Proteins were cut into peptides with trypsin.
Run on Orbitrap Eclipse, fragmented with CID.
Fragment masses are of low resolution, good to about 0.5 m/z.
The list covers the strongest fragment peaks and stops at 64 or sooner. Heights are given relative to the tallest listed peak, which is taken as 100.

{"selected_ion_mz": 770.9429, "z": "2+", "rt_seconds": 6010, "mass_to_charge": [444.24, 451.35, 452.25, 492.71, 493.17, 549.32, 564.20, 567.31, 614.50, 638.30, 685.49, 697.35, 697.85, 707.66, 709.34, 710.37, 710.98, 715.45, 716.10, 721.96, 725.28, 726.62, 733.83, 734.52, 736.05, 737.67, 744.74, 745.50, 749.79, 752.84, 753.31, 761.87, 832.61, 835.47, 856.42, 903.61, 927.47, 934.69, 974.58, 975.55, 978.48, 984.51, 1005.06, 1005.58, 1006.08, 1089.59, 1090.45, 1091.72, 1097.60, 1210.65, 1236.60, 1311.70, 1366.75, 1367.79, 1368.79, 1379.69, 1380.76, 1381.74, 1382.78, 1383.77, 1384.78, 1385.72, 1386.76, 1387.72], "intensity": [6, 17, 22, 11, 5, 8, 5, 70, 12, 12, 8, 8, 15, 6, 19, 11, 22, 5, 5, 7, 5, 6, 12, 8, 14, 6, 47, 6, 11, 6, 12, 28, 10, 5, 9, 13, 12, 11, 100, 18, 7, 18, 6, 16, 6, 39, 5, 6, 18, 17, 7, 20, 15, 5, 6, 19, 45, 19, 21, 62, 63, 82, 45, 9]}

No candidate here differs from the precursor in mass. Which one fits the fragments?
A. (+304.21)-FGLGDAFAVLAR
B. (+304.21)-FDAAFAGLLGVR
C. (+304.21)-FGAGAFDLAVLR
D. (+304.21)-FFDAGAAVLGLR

B; (+304.21)-FDAAFAGLLGVR. Number of matched b and y ions: 3 for A, 17 for B, 3 for C and 4 for D.

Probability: 0.99
Ions assigned: y4 = 444.24; b1 = 452.25; b2-H2O = 549.32; b2 = 567.31; y6 = 614.50; b3 = 638.30; y7 = 685.49; b4 = 709.34; b4 M+1 = 710.37; precursor-H2O(2+) = 761.87; y8 = 832.61; b5 = 856.42; y9 = 903.61; b6 = 927.47; y10 = 974.58; y10 M+1 = 975.55; b7 = 984.51; y11 = 1089.59; y11 M+1 = 1090.45; b8 = 1097.60; b9 = 1210.65; b11 = 1366.75; b11 M+1 = 1367.79